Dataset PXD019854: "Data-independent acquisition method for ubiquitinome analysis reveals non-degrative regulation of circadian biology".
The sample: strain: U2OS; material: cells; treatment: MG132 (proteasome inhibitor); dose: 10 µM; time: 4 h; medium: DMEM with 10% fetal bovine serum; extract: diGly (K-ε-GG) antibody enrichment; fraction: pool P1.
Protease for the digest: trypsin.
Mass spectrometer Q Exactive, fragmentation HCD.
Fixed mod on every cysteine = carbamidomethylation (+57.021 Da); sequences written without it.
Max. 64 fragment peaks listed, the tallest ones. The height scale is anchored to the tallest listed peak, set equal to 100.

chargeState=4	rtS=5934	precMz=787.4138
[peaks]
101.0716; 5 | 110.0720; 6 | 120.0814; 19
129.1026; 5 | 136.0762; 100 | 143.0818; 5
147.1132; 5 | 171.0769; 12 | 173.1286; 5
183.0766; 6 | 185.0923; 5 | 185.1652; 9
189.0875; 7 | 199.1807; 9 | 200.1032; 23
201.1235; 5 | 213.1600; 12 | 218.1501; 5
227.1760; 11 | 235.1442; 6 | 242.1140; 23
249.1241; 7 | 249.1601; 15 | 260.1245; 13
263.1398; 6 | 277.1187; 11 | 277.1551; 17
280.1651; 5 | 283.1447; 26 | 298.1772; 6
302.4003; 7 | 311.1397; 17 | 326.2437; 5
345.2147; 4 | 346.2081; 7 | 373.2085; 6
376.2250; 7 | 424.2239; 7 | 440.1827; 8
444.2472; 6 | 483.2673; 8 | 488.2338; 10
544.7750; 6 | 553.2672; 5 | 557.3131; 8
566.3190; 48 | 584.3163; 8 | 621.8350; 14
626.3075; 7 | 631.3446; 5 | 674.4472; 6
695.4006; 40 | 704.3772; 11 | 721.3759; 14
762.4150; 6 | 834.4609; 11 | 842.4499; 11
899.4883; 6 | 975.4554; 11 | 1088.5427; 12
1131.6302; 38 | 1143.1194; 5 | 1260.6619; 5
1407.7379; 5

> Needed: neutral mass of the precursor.
A neutral mass of 3145.626 Da follows from (m/z − 1.00728) × 4.

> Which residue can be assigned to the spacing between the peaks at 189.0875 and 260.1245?
The residue matching the gap of 71.0370 is alanine (A), residue mass 71.0371.

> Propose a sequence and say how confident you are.
STALANQAAM[Oxidation]LYVILYFEPSILHTHQAK
Probability correct: 0.99
Not ruled out: none

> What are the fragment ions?
136.0762: Imm-Y
566.3190: y(10)^2
1131.6302: y(10)
283.1447: internal YF-CO
200.1032: internal QA
242.1140: b(3)-H2O
120.0814: Imm-F
311.1397: internal YF
277.1551: internal LY
249.1601: internal LY-CO
721.3759: y(6)
621.8350: y(11)-H2O^2
260.1245: b(3)
171.0769: b(2)-H2O
1088.5427: b(11)
213.1600: internal VI
842.4499: y(14)^2
975.4554: b(10)
277.1187: internal FE
704.3772: y(12)^2
834.4609: y(7)
227.1760: internal IL
199.1807: internal IL-CO
185.1652: internal VI-CO
440.1827: internal YFE
584.3163: y(5)
483.2673: y(4)
557.3131: y(10)-H2O^2
346.2081: y(3)
249.1241: internal FE-CO
376.2250: internal LYV
424.2239: internal LYF
189.0875: b(2)
263.1398: internal YV
444.2472: b(5)
235.1442: internal YV-CO
373.2085: b(4)
298.1772: internal PSI
110.0720: Imm-H
129.1026: y(1)-H2O
326.2437: internal VIL
147.1132: y(1)
1260.6619: y(11)
218.1501: y(2)
280.1651: internal PSI-H2O
1407.7379: y(12)
201.1235: y(2)-NH3
101.0716: Imm-Q
185.0923: internal PS
143.0818: internal AA
553.2672: internal LYFE
345.2147: a(4)

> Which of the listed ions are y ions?
y1, y2, y3, y4, y5, y6, y7, y10, y11, y12 and y14.

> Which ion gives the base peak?
mz=136.0762; ion=Imm-Y; description=the immonium ion of tyrosine

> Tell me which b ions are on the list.
b2, b3, b4, b5, b10 and b11.

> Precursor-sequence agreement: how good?
Error in ppm: -0.3 (calculated m/z 787.4140).